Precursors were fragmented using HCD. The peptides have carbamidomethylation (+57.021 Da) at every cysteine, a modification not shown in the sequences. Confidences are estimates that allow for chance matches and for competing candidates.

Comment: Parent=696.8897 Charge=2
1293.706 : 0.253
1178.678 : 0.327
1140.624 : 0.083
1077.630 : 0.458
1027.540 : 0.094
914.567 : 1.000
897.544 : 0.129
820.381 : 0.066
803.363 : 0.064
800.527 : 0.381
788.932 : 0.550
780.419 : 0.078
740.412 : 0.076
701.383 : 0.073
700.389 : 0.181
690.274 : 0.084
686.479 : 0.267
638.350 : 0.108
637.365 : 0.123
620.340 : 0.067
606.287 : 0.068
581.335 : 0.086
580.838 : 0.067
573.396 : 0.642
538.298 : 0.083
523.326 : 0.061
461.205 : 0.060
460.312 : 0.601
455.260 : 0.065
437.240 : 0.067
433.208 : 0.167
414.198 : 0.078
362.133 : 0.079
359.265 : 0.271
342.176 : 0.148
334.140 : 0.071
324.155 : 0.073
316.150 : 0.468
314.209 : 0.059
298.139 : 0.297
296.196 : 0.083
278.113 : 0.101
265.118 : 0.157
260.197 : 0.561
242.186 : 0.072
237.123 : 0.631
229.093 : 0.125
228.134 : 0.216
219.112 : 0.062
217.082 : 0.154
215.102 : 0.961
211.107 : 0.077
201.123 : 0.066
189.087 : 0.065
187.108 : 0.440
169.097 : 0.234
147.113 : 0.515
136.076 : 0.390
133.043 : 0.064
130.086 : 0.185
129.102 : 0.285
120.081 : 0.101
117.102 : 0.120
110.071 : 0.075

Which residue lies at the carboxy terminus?
K, lysine.

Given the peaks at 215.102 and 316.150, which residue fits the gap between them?
Between the peaks lies a gap of 101.048, matching threonine (T), for which the residue mass is 101.048.

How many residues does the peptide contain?
Residue count: 12.

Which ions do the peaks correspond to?
129.102  y1-H2O
130.086  y1-NH3
136.076  imm. Y
147.113  y1
187.108  a2
189.087  int(DT-CO)
201.123  int(TV)
215.102  b2
217.082  int(DT)
228.134  int(NI)
229.093  int(NN)
237.123  int(TY-CO)
242.186  y2-H2O
260.197  y2
265.118  int(TY)
278.113  int(YN)
296.196  int(LTV-H2O)
298.139  b3-H2O
314.209  int(LTV)
316.150  b3
342.176  int(NNI)
359.265  y3
455.260  int(NNIL)
460.312  y4
461.205  b4-H2O
573.396  y5
580.838  y10-H2O++
581.335  y10-NH3++
638.350  y11-H2O++
686.479  y6
690.274  b6-NH3
800.527  y7
803.363  b7-NH3
820.381  b7
897.544  y8-NH3
914.567  y8
1077.630  y9
1178.678  y10
1293.706  y11

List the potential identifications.
VDTYNNILTVLK 0.99

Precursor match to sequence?
We calculate m/z 696.8903, so the error is -0.8 ppm.

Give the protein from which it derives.
Vacuolar protein sorting-associated protein 35 (VPS35, Q96QK1), residues 406 to 417.

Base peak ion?
The annotation at m/z 914.567 is y8, which stands for the last 8 residues (NNILTVLK), charge 1+.

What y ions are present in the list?
y1, y2, y3, y4, y5, y6, y7, y8, y9, y10 and y11.